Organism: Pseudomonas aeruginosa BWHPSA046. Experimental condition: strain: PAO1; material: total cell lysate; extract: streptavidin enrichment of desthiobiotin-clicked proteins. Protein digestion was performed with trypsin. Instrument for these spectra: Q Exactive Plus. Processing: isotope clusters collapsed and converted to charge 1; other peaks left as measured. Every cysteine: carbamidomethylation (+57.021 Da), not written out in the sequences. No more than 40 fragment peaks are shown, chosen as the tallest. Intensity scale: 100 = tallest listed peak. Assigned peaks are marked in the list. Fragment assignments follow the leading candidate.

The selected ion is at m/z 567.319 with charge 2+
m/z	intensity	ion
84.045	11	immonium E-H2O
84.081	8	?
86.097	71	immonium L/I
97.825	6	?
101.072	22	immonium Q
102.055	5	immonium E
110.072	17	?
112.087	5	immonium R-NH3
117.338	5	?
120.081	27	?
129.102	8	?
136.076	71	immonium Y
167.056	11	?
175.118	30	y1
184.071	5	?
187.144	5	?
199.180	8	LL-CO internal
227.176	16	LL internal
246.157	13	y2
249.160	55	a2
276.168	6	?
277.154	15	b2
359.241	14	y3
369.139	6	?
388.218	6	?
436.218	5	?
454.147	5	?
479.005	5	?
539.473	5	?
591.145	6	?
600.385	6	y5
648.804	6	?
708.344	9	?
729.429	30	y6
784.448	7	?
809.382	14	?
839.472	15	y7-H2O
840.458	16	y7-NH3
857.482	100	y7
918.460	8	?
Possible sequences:
#1 YIQEQLLAR (confidence 99%)
Mods: none
Matched intensity: 74%
Bonds covered: 6 of 8
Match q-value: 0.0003
Neutral mass: 1132.623 Da